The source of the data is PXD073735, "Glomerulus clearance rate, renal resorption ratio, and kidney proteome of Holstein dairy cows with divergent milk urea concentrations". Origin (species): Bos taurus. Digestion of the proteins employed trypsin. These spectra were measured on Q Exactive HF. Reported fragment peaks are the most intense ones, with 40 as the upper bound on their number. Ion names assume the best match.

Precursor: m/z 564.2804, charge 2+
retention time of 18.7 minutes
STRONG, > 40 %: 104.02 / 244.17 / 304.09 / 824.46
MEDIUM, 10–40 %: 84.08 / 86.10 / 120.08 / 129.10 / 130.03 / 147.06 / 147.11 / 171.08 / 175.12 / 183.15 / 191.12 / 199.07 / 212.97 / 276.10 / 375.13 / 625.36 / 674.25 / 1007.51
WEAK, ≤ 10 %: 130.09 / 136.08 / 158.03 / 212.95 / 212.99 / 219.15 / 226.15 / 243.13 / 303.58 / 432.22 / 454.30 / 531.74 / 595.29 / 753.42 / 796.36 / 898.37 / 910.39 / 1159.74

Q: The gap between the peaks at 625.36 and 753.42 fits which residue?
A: Spacing 128.06 -> glutamine (Q), residue mass 128.06.

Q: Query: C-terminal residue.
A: Lysine, symbol K.

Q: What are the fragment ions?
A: 147.11 -> y1; 244.17 -> y2; 454.30 -> y4; 625.36 -> y6; 753.42 -> y7; 824.46 -> y8; 304.09 -> b2; 375.13 -> b3; 674.25 -> b6; 129.10 -> y1-H2O; 130.09 -> y1-NH3; 226.15 -> y2-H2O; 147.06 -> a1; 276.10 -> a2; 84.08 -> imm. K-NH3; 86.10 -> imm. L/I

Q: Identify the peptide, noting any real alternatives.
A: C[+71.0371]EAQGNPIPK (prob. 99%)